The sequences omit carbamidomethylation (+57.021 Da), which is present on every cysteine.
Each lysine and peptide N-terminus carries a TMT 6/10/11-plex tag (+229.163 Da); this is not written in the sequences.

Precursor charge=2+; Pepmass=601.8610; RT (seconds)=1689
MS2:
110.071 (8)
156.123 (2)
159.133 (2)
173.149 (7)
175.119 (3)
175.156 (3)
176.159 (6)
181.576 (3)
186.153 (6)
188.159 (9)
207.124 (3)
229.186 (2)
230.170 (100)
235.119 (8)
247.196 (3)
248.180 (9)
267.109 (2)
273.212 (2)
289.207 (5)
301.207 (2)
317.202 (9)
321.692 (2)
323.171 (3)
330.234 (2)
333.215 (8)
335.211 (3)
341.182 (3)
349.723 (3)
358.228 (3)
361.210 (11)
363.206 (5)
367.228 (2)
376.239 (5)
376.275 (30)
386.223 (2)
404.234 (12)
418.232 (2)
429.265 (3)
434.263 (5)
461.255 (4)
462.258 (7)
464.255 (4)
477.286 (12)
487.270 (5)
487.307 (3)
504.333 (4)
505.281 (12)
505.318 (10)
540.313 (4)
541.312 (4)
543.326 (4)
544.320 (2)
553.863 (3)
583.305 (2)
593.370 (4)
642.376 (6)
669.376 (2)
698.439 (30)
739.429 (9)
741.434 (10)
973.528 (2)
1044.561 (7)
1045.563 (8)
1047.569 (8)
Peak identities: whole tag = 230.170; a1 = 289.207; b1 = 317.202; internal PPQ = 323.171; y4(2+) = 349.723; a2 = 376.239; y1 = 376.275; b2-18 = 386.223; b2 = 404.234; a3 = 477.286; b3-18 = 487.270; y2-17 = 487.307; y2 = 504.333; b3 = 505.281; y4 = 698.439
Top candidate: SSTPPQK (confidence 95%)
Mods: only the fixed ones; Elemental formula: C47[13C]8H93N11[15N]2O16; Matched intensity: 50%; Species: Mus musculus; Observed mass: 1201.707 Da; Order not fixed by the main ion series: none

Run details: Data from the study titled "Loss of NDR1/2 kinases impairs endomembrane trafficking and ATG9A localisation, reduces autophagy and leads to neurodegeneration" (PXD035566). The sample was prepared from Mus musculus. Conditions of this sample: strain: C57BL/6J background; material: hippocampus; time: postnatal day 20; extract: total proteome (phospho-enrichment flow-through), high-pH reversed-phase fraction; tmt mix: 5 control and 5 Ndr1/2 double knockout hippocampi; fraction: high-pH fraction 4. The sample was digested using trypsin. Acquired on Orbitrap Eclipse with HCD.